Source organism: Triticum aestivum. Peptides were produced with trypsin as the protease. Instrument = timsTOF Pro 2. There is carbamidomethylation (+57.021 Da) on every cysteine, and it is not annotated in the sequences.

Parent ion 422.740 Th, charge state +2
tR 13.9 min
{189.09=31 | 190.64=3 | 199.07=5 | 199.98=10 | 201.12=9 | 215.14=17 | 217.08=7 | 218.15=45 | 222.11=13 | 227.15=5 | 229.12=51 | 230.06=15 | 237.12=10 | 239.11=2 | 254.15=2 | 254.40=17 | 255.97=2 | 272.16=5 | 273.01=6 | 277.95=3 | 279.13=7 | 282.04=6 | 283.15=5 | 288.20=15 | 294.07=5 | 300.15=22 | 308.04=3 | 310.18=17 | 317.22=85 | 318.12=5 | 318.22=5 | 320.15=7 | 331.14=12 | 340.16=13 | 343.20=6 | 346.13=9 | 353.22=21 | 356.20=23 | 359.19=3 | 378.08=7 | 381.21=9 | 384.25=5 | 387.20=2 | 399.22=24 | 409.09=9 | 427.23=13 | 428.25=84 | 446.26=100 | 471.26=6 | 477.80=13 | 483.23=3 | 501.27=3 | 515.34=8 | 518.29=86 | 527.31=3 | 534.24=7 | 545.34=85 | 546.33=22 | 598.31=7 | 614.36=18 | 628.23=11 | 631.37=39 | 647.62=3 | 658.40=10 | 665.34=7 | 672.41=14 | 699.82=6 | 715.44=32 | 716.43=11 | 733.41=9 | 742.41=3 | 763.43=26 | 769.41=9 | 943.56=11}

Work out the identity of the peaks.
y2 at 218.15 | y3 at 317.22 | y4 at 446.26 | y6 at 658.40 | b3 at 300.15 | b4 at 399.22 | y2-NH3 at 201.12 | y4-H2O at 428.25 | y5-H2O at 527.31 | b4-H2O at 381.21 | internal-VE at 229.12

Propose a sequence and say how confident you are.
{"EGIVEVAK": "98%"}

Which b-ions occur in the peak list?
b3 and b4.

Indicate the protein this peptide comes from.
Proteasome subunit alpha type (CFC21_066607, A0A9R1HYW2), residues 188 to 195; it is shared, with other genes numbering 2.